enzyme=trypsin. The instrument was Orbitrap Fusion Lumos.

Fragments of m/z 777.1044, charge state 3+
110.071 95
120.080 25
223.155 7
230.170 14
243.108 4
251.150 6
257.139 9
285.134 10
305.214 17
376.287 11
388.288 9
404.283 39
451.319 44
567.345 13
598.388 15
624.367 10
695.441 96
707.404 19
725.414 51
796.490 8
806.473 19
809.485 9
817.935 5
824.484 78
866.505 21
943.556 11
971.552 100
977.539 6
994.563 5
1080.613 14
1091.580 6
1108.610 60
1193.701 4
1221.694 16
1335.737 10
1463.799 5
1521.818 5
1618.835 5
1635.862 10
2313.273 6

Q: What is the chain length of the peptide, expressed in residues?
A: Its length is 15 residues.

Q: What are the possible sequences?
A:
  (+304.21)-VYGTVFHINQGNPFK(+304.21): almost certain, 99%

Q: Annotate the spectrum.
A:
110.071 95 imm(H)
120.080 25 imm(F)
223.155 7 internal-HI-28
230.170 14 unknown
243.108 4 internal-NQ
251.150 6 internal-HI
257.139 9 internal-FH-28
285.134 10 internal-FH
305.214 17 tag ion
376.287 11 a1
388.288 9 unknown
404.283 39 b1
451.319 44 y1
567.345 13 b2
598.388 15 y2
624.367 10 b3
695.441 96 y3
707.404 19 b4-18
725.414 51 b4
796.490 8 a5
806.473 19 b5-18
809.485 9 y4
817.935 5 b12^2
824.484 78 b5
866.505 21 y5
943.556 11 a6
971.552 100 b6
977.539 6 y6-17
994.563 5 y6
1080.613 14 a7
1091.580 6 y7-17
1108.610 60 b7
1193.701 4 a8
1221.694 16 b8
1335.737 10 b9
1463.799 5 b10
1521.818 5 unknown
1618.835 5 unknown
1635.862 10 unknown
2313.273 6 unknown

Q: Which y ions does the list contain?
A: y1, y2, y3, y4, y5 and y6.

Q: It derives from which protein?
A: Glycine N-acyltransferase-like protein Keg1 (Keg1, Q9DCY0), residues 27 to 41.

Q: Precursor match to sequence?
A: Theoretical m/z = 777.1031, thus error = +1.6 ppm.